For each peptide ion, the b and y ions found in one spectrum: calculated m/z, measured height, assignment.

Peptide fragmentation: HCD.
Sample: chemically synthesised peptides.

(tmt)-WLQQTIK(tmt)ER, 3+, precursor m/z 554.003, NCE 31
743.445=1.000 <b8(2+)> | 175.119=0.560 <y1> | 622.880=0.330 <y8(2+)> | 529.334=0.270 <b2> | 657.392=0.250 <b3> | 678.924=0.200 <b7(2+)> |
416.250=0.140 <b1> | 785.451=0.110 <b4> | 566.338=0.100 <y7(2+)> | 886.498=0.080 <b5> | 875.551=0.060 <y5> | 387.755=0.050 <y4(2+)> |
438.279=0.050 <y5(2+)> | 1003.610=0.050 <y6> | 331.213=0.040 <y3(2+)> | 502.309=0.040 <y6(2+)> | 774.503=0.040 <y4> | 1131.668=0.040 <y7> |
304.162=0.030 <y2> | 1244.752=0.030 <y8> | 999.582=0.020 <b6>

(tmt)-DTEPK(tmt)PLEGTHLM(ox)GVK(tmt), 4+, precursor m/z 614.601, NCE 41
515.303=1.000 <b5(2+)> | 532.366=0.776 <y3> | 763.927=0.729 <b10(2+)> | 713.403=0.635 <b9(2+)> | 376.276=0.588 <y1> | 684.892=0.471 <b8(2+)> |
575.287=0.447 <b3> | 515.799=0.412 <y7(2+)> | 713.900=0.365 <y11(2+)> | 620.371=0.318 <b7(2+)> | 345.197=0.200 <b1> | 475.344=0.165 <y2> |
679.401=0.165 <y4> | 446.245=0.106 <b2> | 555.307=0.094 <b11(3+)> | 832.456=0.094 <b11(2+)> | 792.485=0.059 <y5> | 465.276=0.047 <y6(2+)> |
563.829=0.047 <b6(2+)> | 1029.598=0.047 <b5> | 672.340=0.035 <b4> | 593.001=0.024 <b12(3+)> | 627.706=0.024 <y13(3+)> | 704.403=0.024 <y15(3+)> |
544.310=0.012 <y8(2+)> | 1030.592=0.012 <y7> | 1040.561=0.012 <b15(2+)>

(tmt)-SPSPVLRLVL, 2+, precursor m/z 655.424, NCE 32
317.202=1.000 <b1> | 589.877=0.540 <b9(2+)> | 483.800=0.460 <b7(2+)> | 993.646=0.440 <y9> | 697.408=0.210 <b5> | 540.342=0.180 <b8(2+)> |
501.287=0.120 <b3> | 231.170=0.070 <y2> | 809.561=0.050 <y7> | 500.355=0.030 <y4> | 810.492=0.030 <b6> | 896.593=0.030 <y8> |
405.284=0.020 <y7(2+)> | 613.440=0.020 <y5>

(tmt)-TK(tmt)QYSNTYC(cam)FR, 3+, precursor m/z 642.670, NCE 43
175.119=1.000 <y1> | 590.840=0.480 <b6(2+)> | 641.364=0.350 <b7(2+)> | 408.771=0.240 <b3(2+)> | 331.218=0.210 <b1> | 533.818=0.210 <b5(2+)> |
490.302=0.200 <b4(2+)> | 645.281=0.150 <y4> | 947.404=0.140 <y7> | 1110.467=0.130 <y8> | 322.187=0.110 <y2> | 344.742=0.090 <b2(2+)> |
482.218=0.090 <y3> | 746.329=0.090 <y5> | 860.372=0.080 <y6> | 798.396=0.060 <y10(2+)> | 1238.526=0.060 <y9> | 722.895=0.040 <b8(2+)>

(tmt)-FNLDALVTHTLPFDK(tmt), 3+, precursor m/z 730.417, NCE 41
735.424=1.000 <y4> | 790.430=0.820 <b5> | 903.514=0.700 <b6> | 719.393=0.640 <b4> | 376.276=0.600 <y1> | 1002.582=0.300 <b7> |
491.303=0.270 <y2> | 1103.630=0.180 <b8> | 848.508=0.170 <y5> | 638.371=0.150 <y3> | 1086.615=0.110 <y7> | 604.366=0.090 <b3> |
949.556=0.090 <y6> | 377.239=0.070 <b1> | 368.216=0.040 <y4(2+)> | 671.372=0.040 <b10(2+)> | 620.848=0.030 <b9(2+)> | 543.811=0.010 <y7(2+)> |
1187.662=0.010 <y8>

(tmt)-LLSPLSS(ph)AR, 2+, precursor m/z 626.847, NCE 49
343.254=1.000 <b1> | 543.370=0.830 <b3> | 175.119=0.770 <y1> | 456.338=0.520 <b2> | 246.156=0.260 <y2> | 753.507=0.060 <b5> |
640.423=0.030 <b4> | 307.139=0.010 <y5(2+)>

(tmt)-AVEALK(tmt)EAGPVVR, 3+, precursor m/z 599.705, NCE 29
600.374=1.000 <b7(2+)> | 599.379=0.690 <y9(2+)> | 664.403=0.380 <b9(2+)> | 762.464=0.270 <b11(2+)> | 175.119=0.250 <y1> | 748.954=0.210 <y12(2+)> |
811.998=0.200 <b12(2+)> | 598.367=0.140 <y6> | 635.892=0.140 <b8(2+)> | 634.898=0.110 <y10(2+)> | 535.852=0.100 <b6(2+)> | 699.419=0.100 <y11(2+)> |
301.207=0.090 <b1> | 529.318=0.080 <b3> | 713.440=0.070 <b5> | 400.276=0.060 <b2> | 527.330=0.050 <y5> | 712.929=0.050 <b10(2+)> |
727.410=0.050 <y7> | 542.837=0.040 <y8(2+)> | 470.309=0.020 <y4> | 1084.668=0.020 <y8> | 274.187=0.010 <y2>

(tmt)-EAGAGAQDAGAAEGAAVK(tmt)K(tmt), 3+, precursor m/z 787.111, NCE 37
516.352=1.000 <y6(2+)> | 715.940=0.950 <y11(2+)> | 359.213=0.740 <b1> | 686.367=0.740 <b6> | 929.453=0.690 <b8> | 615.330=0.650 <b5> |
376.276=0.600 <y1> | 558.308=0.580 <b4> | 733.534=0.520 <y2> | 1031.698=0.470 <y6> | 616.392=0.450 <y8(2+)> | 430.250=0.440 <b2> |
580.874=0.370 <y7(2+)> | 452.323=0.360 <y4(2+)> | 680.422=0.340 <y10(2+)> | 487.271=0.330 <b3> | 814.426=0.320 <b7> | 903.639=0.320 <y4> |
832.602=0.280 <y3> | 487.842=0.230 <y5(2+)> | 773.454=0.220 <y12(2+)> | 1160.740=0.210 <y7> | 1001.060=0.200 <y18(2+)> | 416.805=0.190 <y3(2+)> |
1231.777=0.190 <y8> | 901.512=0.180 <y15(2+)> | 1057.511=0.180 <b10> | 1128.548=0.180 <b11> | 651.911=0.170 <y9(2+)> | 1000.490=0.170 <b9> |
965.542=0.160 <y17(2+)> | 367.270=0.140 <y2(2+)> | 837.483=0.130 <y13(2+)> | 992.529=0.130 <b18(2+)> | 1359.836=0.110 <y10> | 974.676=0.100 <y5> |
1199.585=0.100 <b12> | 873.002=0.090 <y14(2+)> | 1328.628=0.090 <b13> | 937.031=0.060 <y16(2+)> | 1302.815=0.050 <y9> | 1430.873=0.030 <y11> |
1456.687=0.030 <b15> | 1385.649=0.020 <b14> | 1527.724=0.020 <b16> | 1545.900=0.020 <y12>

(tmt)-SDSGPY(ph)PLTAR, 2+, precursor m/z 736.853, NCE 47
175.119=1.000 <y1> | 576.283=0.960 <b4> | 432.229=0.840 <b2> | 246.156=0.320 <y2> | 519.261=0.270 <b3> | 557.341=0.260 <y5> |
317.202=0.240 <b1> | 347.204=0.240 <y3> | 916.365=0.180 <b6> | 673.335=0.130 <b5> | 1041.476=0.080 <y9> | 897.423=0.040 <y7> |
954.444=0.040 <y8> | 460.288=0.020 <y4>

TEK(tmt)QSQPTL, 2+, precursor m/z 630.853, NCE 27
330.202=1.000 <y3> | 931.505=0.820 <b6> | 466.256=0.090 <b6(2+)> | 565.306=0.090 <b8(2+)> | 803.446=0.090 <b5> | 716.414=0.080 <b4> |
233.150=0.060 <y2> | 458.261=0.050 <y4> | 514.782=0.040 <b7(2+)> | 588.355=0.040 <b3> | 231.098=0.020 <b2> | 358.711=0.020 <b4(2+)> |
402.227=0.020 <b5(2+)>